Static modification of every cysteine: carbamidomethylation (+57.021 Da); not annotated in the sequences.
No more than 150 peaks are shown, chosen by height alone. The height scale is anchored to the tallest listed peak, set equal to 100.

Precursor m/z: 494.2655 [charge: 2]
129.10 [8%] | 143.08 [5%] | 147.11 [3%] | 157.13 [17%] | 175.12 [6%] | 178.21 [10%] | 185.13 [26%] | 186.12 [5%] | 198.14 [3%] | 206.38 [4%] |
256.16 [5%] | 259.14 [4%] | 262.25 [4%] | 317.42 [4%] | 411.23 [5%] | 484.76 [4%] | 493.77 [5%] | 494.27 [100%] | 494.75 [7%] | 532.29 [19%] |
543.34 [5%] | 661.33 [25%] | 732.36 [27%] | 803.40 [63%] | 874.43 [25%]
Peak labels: y1 +R at 175.12, y5 at 532.29, y6 +E at 661.33, y7 +A at 732.36, y8 +A at 803.40, y9 +A at 874.43, b2 +IA at 185.13, b3 +A at 256.16, a2 at 157.13, int AA at 143.08
Best match: IAAAEANTAR (very high, 99%)
Mods: none
Chemical formula: C40H70N14O15
Theoretical neutral mass: 986.5145 Da
Mass error: +2.0 ppm
Protein: non-specific serine/threonine protein kinase (LOC113503141, A0A7E5WKW3)
Protein positions: 668-677
Taxon: Trichoplusia ni
Residues whose order the peaks leave open: A6-A9

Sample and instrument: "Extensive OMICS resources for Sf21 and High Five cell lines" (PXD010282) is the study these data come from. The study's record names Spodoptera frugiperda and Trichoplusia ni. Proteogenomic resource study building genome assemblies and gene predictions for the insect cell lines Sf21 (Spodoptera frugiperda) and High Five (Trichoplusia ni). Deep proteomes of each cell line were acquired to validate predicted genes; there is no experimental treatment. Digested with trypsin. Multiply charged fragments may be listed at their singly charged m/z, since the data were charge-deconvoluted.